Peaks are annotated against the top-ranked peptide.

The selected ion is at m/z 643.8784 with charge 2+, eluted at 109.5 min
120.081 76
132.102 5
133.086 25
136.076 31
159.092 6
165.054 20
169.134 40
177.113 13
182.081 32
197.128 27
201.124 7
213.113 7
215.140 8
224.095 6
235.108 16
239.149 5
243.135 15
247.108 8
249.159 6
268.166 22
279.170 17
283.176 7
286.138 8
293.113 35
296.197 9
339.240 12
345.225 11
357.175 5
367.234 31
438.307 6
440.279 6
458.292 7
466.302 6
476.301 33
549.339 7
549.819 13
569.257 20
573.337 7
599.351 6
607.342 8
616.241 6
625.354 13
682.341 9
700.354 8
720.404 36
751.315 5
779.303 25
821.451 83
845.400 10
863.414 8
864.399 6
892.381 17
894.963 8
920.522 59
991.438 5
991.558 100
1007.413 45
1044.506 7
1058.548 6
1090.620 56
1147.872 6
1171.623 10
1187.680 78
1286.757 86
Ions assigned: imm. F 120.08 | a_2 169.13 | b_2 197.13 | int(VT) 201.12 | int(PVA) 268.17 | b_3 296.20 | a_4 339.24 | y_3 345.23 | b_4 367.23 | a_5 438.31 | b_5 466.30 | b_6-H2O 549.34 | b_10^2+ 549.82 | y_5 573.34 | b_11^2+ 599.35 | y_6 720.40 | y_7 821.45 | y_8 920.52 | y_9 991.56 | y_10 1090.62 | y_11 1187.68
Suggested sequence: VPVAVTFLDRVA
Estimated probability: 0.99
Monoisotopic mass: 1285.7394 Da
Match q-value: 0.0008

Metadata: Sampled organism(s): Homo sapiens. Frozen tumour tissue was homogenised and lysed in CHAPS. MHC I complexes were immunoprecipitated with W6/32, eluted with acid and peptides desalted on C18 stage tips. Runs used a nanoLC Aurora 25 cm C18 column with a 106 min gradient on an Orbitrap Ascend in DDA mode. Sample conditions: material: primary tumor tissue (colon); clinical group: colorectal adenocarcinoma; extract: HLA class I peptides (W6/32 immunoprecipitation). The samples were not digested with a protease. Spectrometer: Orbitrap Ascend.